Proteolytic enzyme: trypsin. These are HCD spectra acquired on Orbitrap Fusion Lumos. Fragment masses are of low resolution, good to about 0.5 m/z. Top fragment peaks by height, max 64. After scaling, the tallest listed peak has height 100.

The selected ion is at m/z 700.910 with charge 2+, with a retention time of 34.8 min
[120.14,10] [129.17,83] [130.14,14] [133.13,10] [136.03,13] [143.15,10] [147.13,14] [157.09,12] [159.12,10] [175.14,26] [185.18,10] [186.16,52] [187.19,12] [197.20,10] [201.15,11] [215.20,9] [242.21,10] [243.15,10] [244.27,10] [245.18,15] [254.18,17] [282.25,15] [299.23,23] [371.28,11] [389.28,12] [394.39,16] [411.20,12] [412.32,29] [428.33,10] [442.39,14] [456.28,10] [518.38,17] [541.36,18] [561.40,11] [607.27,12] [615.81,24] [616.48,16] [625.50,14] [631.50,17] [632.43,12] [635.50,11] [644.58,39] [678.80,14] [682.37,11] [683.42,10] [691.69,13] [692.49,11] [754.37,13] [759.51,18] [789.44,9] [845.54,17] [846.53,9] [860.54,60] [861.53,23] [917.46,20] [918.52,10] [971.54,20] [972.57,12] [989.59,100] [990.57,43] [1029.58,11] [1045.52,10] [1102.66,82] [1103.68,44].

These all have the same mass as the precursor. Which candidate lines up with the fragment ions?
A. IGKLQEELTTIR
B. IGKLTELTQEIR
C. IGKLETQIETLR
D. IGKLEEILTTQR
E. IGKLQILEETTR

IGKLETQIETLR (C).

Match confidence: 99%
Labelled peaks: 175.14 (y(1) +R), 389.28 (y(3) +TL), 518.38 (y(4) +E), 631.50 (y(5) +I), 759.51 (y(6) +Q), 860.54 (y(7) +T), 989.59 (y(8) +E), 1102.66 (y(9) +L), 644.58 (y(11)^2 +GK), 299.23 (b(3) +IGK), 412.32 (b(4) +L), 541.36 (b(5) +E), 157.09 (y(1)-18), 971.54 (y(8)-18), 282.25 (b(3)-17), 394.39 (b(4)-18), 625.50 (b(6)-17), 143.15 (a(2)), 371.28 (y(3)-18 or y(6)-18^2), 861.53 (y(7) 13C), 990.57 (y(8) 13C), 1103.68 (y(9) 13C)